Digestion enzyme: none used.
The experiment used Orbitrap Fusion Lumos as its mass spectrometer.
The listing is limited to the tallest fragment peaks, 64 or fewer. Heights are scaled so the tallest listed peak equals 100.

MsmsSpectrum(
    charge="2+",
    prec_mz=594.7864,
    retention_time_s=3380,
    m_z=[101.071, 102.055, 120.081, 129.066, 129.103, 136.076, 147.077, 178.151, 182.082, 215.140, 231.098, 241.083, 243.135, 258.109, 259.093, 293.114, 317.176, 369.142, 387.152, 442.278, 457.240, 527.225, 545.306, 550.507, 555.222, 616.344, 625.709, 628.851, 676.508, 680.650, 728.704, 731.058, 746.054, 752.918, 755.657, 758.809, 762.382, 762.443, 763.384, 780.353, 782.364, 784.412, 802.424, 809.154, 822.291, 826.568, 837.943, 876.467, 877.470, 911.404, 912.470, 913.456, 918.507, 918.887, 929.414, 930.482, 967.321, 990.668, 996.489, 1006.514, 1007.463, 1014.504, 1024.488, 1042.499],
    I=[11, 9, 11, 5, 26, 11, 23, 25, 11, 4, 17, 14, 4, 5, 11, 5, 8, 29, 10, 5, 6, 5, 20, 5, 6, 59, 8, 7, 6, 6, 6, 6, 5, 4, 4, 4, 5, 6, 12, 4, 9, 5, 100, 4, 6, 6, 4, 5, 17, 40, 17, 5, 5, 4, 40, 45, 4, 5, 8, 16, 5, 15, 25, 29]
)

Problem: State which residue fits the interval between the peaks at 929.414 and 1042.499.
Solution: The gap is 113.085, which matches leucine or isoleucine (L/I), residue mass 113.084.

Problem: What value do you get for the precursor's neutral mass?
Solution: 1187.558 Da = 2 × (m/z − 1.00728).

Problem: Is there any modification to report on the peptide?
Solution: No modification to report.

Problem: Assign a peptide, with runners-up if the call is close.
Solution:
#1 EEQWAREIGA (confidence 0.99)

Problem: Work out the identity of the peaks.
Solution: Imm-Q 101.071, a(1) 102.055, y(2)-H2O 129.066, y(2) 147.077, int. EI-CO 215.140, a(2) 231.098, b(2)-H2O 241.083, int. EI 243.135, int. EQ 258.109, b(2) 259.093, b(3)-H2O 369.142, b(3) 387.152, y(5) 545.306, b(4)-H2O 555.222, y(6) 616.344, b(6)-H2O 782.364, y(7)-H2O 784.412, y(7) 802.424, b(7)-H2O 911.404, y(8)-H2O 912.470, y(8)-NH3 913.456, b(7) 929.414, y(8) 930.482, a(8) 1014.504, b(8)-H2O 1024.488, b(8) 1042.499

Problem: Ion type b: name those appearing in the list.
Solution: b2, b3, b7 and b8.